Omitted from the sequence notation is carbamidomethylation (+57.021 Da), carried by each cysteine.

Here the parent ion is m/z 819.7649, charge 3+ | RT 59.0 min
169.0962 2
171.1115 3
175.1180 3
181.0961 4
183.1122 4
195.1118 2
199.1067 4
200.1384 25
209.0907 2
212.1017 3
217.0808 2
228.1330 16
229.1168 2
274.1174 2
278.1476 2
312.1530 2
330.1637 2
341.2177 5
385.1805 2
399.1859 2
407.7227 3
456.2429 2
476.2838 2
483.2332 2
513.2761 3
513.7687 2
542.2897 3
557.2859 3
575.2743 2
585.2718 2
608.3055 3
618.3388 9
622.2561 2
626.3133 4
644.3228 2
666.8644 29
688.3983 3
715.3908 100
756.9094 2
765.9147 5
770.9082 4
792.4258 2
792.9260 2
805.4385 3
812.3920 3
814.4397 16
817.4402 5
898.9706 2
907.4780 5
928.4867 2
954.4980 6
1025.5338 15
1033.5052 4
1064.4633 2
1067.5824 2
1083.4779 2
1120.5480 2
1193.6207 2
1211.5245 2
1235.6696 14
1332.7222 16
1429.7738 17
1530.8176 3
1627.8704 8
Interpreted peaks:
715.3908	y_13++
666.8644	y_12++
200.1384	a_2
1429.7738	y_13
228.1330	b_2
1332.7222	y_12
814.4397	y_15++
1235.6696	y_11
618.3388	y_11++
1627.8704	y_15
954.4980	y_8
907.4780	y_16++
341.2177	b_3
765.9147	y_14++
817.4402	y_7
181.0961	int PT-H2O
626.3133	b_6-H2O
199.1067	int PT
175.1180	y_1
171.1115	int PT-CO
688.3983	y_6
812.3920	b_7-H2O
805.4385	y_15-H2O++
1530.8176	y_14
557.2859	b_5
217.0808	int DT
330.1637	int LDT
476.2838	int PPPAL
456.2429	b_4
1067.5824	y_9
644.3228	b_6
195.1118	int PP
756.9094	y_14-H2O++
169.0962	int PA
312.1530	int LDT-H2O
898.9706	y_16-NH3++
229.1168	int LD
274.1174	int SW
Assignment: NILDTSWPTPPPALHEASELLR
Confidence: very high
Formula: C111H173N29O34; Share of listed intensity explained: 82%; Cleavages seen: 15 of 21; Order not shown by the fragments: N1-I2, P12-A13, A17-L21

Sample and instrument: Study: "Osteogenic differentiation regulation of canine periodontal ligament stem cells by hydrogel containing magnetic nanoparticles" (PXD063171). Sampled organism(s): Canis lupus lupus. The study tests whether an injectable silk fibroin hydrogel containing magnetic nanohydroxyapatite and/or osteogenic growth peptide promotes osteogenic differentiation of canine periodontal ligament stem cells. Proteomics of cells cultured with the different hydrogel formulations was used to identify the signalling pathways involved. Sample details: material: periodontal ligament stem cells. Enzymatic digestion was performed using trypsin. Source instrument: Q Exactive.